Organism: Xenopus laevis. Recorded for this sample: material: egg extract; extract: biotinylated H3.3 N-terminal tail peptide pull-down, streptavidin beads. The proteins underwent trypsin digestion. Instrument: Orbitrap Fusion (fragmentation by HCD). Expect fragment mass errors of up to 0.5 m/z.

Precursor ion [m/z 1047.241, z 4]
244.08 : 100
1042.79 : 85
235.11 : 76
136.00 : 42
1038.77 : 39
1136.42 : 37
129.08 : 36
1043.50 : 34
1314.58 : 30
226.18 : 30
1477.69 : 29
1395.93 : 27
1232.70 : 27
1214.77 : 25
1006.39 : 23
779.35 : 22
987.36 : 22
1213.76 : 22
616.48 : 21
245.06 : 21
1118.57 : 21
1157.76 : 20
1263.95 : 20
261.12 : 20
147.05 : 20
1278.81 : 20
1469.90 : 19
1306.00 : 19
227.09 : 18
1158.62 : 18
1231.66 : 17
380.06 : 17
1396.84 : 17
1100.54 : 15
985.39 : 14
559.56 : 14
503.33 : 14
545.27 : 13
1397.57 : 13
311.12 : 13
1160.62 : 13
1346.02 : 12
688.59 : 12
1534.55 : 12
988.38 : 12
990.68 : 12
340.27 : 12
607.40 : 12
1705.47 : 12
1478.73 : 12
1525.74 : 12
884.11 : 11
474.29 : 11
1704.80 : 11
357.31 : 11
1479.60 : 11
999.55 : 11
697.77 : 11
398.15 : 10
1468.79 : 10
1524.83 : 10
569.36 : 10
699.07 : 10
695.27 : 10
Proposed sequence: HPYFYAPELLYYANKYNGVFQECCQAEDKGACLLPK, probability 0.90
Molecular formula: C193H277N45O54S3; Calculated mass: 4184.9475 Da; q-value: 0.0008; Protein match: Albumin (ALB, P02769); Location: 169-204; Taxon: Bos taurus; Order not shown by the fragments: H1-P2, Y5-A6, P7-E8, Y12-A26, E27-L33
Annotation:
y1-H2O 129.08
Y immonium 136.00
y1 147.05
y2-H2O 226.18
b2 235.11
y2 244.08
y3-NH3 340.27
y3 357.31
b3 398.15
b8++ 503.33
b4 545.27
b10++ 616.48
b11++ 697.77
b6 779.35
b8-H2O 987.36
b8-H2O M+1 988.38
b26+++ 1038.77
precursor-H2O++++ 1042.79
b9-H2O 1100.54
b9 1118.57
y30+++ 1136.42
y32+++ 1214.77
b10 1231.66
y33+++ 1263.95
y27-H2O++ 1525.74
y27++ 1534.55
y30++ 1704.80